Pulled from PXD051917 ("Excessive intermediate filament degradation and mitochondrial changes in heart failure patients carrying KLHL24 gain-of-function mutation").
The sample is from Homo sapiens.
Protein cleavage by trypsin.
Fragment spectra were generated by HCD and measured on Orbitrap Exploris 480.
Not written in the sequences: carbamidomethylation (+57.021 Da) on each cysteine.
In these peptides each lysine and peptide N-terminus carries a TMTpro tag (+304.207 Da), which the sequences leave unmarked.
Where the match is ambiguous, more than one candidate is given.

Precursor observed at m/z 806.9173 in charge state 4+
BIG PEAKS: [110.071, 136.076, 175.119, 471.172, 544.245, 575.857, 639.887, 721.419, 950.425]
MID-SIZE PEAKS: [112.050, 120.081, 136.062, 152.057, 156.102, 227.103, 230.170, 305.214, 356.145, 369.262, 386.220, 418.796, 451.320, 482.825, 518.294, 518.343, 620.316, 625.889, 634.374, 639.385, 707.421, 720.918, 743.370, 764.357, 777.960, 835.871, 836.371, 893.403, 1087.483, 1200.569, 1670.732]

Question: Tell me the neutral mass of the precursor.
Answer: By the relation M = (m/z − 1.00728) × 4, M is 3223.640 Da.

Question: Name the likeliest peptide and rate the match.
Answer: KVQADQYIPEEDIHGEMDTIER (prob. 99%)

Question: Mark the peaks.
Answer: 110.071 [imm H] | 950.425 [y8] | 639.887 [b6^2] | 721.419 [b7^2] | 575.857 [b5^2] | 136.076 [imm Y] | 471.172 [int(PEED)] | 175.119 [y1] | 544.245 [y9^2] | 1670.732 [y14] | 777.960 [b8^2] | 1087.483 [y9] | 518.294 [y4] | 482.825 [b3^2] | 227.103 [int(PE)] | 305.214 [tag ion] | 1200.569 [y10] | 893.403 [y7] | 418.796 [b2^2] | 764.357 [y6] | 518.343 [b4^2] | 369.262 [b1^2] | 836.371 [y14^2+i] | 356.145 [int(PEE)] | 835.871 [y14^2]